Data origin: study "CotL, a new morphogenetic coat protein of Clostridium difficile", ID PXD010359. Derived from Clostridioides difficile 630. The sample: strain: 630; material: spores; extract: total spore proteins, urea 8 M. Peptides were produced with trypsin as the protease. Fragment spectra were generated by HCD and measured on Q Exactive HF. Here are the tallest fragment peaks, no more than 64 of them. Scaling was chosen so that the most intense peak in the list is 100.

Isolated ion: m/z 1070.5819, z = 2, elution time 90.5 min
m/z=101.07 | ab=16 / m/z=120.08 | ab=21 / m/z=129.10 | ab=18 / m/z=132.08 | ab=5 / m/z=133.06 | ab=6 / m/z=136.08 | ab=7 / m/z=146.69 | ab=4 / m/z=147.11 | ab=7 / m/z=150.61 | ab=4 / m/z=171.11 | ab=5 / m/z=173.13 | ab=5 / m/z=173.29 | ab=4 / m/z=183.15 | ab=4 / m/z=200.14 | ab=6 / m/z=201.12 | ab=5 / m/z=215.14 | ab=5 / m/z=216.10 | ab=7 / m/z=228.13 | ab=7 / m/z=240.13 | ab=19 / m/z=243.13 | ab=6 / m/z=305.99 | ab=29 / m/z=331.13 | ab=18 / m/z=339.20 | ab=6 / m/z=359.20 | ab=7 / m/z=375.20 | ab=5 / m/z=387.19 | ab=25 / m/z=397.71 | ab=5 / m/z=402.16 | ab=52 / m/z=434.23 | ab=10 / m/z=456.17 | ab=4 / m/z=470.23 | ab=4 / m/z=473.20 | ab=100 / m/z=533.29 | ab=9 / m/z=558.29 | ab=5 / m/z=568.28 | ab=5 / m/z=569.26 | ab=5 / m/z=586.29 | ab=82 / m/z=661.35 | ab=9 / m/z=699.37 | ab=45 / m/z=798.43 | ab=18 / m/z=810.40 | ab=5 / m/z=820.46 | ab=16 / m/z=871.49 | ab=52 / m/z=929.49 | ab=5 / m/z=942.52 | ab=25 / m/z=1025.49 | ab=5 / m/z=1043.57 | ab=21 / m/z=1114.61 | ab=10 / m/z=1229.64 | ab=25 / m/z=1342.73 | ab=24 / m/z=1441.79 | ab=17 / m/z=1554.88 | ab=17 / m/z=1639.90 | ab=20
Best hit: (+57.02)-ASDAAIIVIDATAPIQVGTEK (confidence 0.70)
Peak assignments: {"a1": 101.07, "y1-18": 129.10, "y1": 147.11, "internal QV-28": 200.14, "b2": 216.10, "internal QV": 228.13, "b3": 331.13, "internal PIQ": 339.20, "y3-18": 359.20, "internal VGTE": 387.19, "b4": 402.16, "y4": 434.23, "b5": 473.20, "y5": 533.29, "a6": 558.29, "b6-18": 568.28, "b6": 586.29, "y6": 661.35, "b7": 699.37, "b8": 798.43, "y8": 871.49, "y9": 942.52, "y10": 1043.57, "y11": 1114.61, "y12": 1229.64, "y13": 1342.73, "y14": 1441.79, "y15": 1554.88}